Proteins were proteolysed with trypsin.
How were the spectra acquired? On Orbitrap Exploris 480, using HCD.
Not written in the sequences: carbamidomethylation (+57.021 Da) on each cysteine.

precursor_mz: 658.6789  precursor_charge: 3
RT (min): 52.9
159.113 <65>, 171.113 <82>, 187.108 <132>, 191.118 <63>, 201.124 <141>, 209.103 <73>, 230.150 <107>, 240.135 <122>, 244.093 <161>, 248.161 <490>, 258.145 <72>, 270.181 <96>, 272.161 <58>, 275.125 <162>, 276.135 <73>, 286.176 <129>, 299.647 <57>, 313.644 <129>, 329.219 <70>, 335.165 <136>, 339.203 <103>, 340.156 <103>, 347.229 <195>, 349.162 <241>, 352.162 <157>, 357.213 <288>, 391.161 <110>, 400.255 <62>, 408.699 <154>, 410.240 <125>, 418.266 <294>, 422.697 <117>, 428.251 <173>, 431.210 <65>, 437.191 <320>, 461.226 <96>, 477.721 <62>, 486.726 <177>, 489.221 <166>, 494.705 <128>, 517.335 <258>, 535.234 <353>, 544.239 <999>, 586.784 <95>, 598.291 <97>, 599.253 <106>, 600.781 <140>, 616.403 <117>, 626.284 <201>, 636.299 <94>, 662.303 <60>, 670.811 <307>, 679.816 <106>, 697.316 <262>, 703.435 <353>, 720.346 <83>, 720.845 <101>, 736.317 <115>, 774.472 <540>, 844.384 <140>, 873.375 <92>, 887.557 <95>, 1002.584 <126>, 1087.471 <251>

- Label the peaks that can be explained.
  248.161 [y2+]; 347.229 [y3+]; 418.266 [y4+]; 517.335 [y5+]; 616.403 [y6+]; 703.435 [y7+]; 774.472 [y8+]; 887.557 [y9+]; 1002.584 [y10+]; 352.162 [b3+]; 489.221 [b4+]; 626.284 [b5+]; 313.644 [b5++]; 697.316 [b6+]; 349.162 [b6++]; 844.384 [b7+]; 422.697 [b7++]; 486.726 [b8++]; 1087.471 [b9+]; 544.239 [b9++]; 600.781 [b10++]; 636.299 [b11++]; 679.816 [b12++]; 230.150 [y2-H2O+]; 329.219 [y3-H2O+]; 400.255 [y4-H2O+]; 201.124 [y4-NH3++]; 340.156 [b6-H2O++]; 477.721 [b8-H2O++]; 535.234 [b9-H2O++]; 670.811 [b12-H2O++]; 720.346 [b13-H2O++]; 187.108 [a2+]; 461.226 [a4+]; 171.113 [internal VA]; 209.103 [internal HA]; 240.135 [internal ASV-H2O]; 244.093 [internal QD]; 258.145 [internal ASV]; 270.181 [internal VVA]; 272.161 [internal IAS]; 275.125 [internal HH]; 276.135 [internal FQ]; 286.176 [internal SVV]; 357.213 [internal ASVV]; 391.161 [internal FQD]; 720.845 [b13-H2O++ isotope]

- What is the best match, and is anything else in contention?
  VDHHHAFQDIASVVAVTK
Conf.: confident
Other contenders: none close

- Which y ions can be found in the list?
  y2, y3, y4, y5, y6, y7, y8, y9 and y10.

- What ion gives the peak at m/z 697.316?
  mz=697.316; ion=b6+; description=the first 6 residues (VDHHHA), charge 1+